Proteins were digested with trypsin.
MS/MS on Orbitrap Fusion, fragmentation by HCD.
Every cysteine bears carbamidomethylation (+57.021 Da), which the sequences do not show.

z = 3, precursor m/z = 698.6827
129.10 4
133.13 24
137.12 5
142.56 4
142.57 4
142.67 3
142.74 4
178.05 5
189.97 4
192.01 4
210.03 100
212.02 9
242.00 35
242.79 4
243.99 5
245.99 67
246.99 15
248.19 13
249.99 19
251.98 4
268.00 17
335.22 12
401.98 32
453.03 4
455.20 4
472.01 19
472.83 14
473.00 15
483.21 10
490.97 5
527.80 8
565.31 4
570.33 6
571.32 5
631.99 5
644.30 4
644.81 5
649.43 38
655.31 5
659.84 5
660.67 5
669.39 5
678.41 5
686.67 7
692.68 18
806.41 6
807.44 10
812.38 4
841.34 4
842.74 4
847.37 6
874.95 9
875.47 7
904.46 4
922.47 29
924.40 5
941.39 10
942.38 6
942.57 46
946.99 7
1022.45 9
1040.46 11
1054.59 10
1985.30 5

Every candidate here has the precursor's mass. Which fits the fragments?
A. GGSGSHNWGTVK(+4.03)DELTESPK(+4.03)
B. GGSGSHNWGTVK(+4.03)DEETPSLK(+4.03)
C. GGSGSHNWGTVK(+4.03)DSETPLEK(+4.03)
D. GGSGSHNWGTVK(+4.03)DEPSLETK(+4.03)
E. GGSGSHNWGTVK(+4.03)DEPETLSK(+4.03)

It's A: GGSGSHNWGTVK(+4.03)DELTESPK(+4.03).

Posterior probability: 99%
Labelled peaks: 248.19 y2, 335.22 y3, 565.31 y5, 678.41 y6, 807.44 y7, 922.47 y8, 1054.59 y9, 527.80 y9++, 874.95 y15++, 946.99 y17++, 660.67 y18+++, 941.39 b10, 1040.46 b11, 644.30 b13++, 133.13 y1-H2O, 904.46 y8-H2O, 1022.45 b11-H2O, 692.68 p-H2O+++, 644.81 b13++ iso1